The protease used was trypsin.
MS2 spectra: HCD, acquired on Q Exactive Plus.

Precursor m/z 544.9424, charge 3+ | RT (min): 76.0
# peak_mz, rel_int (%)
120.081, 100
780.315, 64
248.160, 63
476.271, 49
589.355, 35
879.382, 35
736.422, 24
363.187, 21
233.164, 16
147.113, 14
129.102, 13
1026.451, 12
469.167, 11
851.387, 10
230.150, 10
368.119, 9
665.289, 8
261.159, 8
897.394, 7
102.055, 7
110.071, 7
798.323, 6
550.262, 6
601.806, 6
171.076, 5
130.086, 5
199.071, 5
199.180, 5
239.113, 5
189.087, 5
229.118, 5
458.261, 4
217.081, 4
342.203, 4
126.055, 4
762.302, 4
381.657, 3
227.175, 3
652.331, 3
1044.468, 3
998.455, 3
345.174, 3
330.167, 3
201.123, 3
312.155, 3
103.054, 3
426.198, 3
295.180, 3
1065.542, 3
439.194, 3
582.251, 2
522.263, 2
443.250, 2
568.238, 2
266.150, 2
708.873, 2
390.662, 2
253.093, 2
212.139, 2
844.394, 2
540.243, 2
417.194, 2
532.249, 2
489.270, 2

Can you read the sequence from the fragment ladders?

The precursor, m/z 544.9424 with charge state 3+, has neutral mass 1631.805 Da.

From the C-terminus, the y series, with water plus one proton (19.018) as its origin:
y1 147.113: +128.095 = K
y2 248.160: +101.047 = T
y3 363.187: +115.027 = D
y4 476.271: +113.084 = L/I
y5 589.355: +113.084 = L/I
y6 736.422: +147.067 = F
y? 1065.542: +329.120 = an unread stretch
Spacing between the final y ion and MH+: 567.27 = an unread stretch

b ladder from the N-terminus, baseline proton = 1.007:
b2 217.081: +216.074 = a gap (could be D + T, or E + S, in either order)
b3 330.167: +113.086 = L/I
b? 798.323: +468.156 = an unread stretch
b? 897.394: +99.071 = V
b? 1044.468: +147.074 = F

Between the cleavages of b 330.167 and y 1065.542, by the precursor mass: 238.11 = a gap (could be H + T, in either order)
Between the cleavages of b 798.323 and y 1065.542, by the precursor mass: 230.05 = a mass that would fit D + D

Putting the steps together: [gap 216.074]L[gap 238.11][gap 230.05]VFLLDTK. This is not a full sequence. I and L are not distinguished.

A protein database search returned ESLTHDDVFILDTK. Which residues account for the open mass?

ES weighs 216.075, for the gap of 216.074.
TH weighs 238.107, for the gap of 238.11.
DD weighs 230.054, for the gap of 230.05.
Its calculated mass is 1631.804 Da, and the precursor gives 1631.805.

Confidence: 0.99
Matched peaks: 147.11 y1 | 248.16 y2 | 363.19 y3 | 476.27 y4 | 589.36 y5 | 295.18 y5^2 | 736.42 y6 | 1065.54 y9 | 601.81 y10^2 | 652.33 y11^2 | 708.87 y12^2 | 217.08 b2 | 330.17 b3 | 798.32 b7 | 897.39 b8 | 1044.47 b9 | 129.10 y1-H2O | 130.09 y1-NH3 | 230.15 y2-H2O | 345.17 y3-H2O | 458.26 y4-H2O | 199.07 b2-H2O | 312.16 b3-H2O | 550.26 b5-H2O | 665.29 b6-H2O | 780.32 b7-H2O | 390.66 b7-H2O^2 | 879.38 b8-H2O | 1026.45 b9-H2O | 102.06 a1 | 189.09 a2 | 199.18 int IL-CO | 201.12 int SL | 227.18 int IL | 229.12 int LD | 233.16 int FI-CO | 239.11 int TH | 253.09 int HD | 261.16 int FI | 342.20 int ILD | 368.12 int HDD | 443.25 int ILDT | 469.17 int THDD | 489.27 int FILD | 110.07 Imm-H | 120.08 Imm-F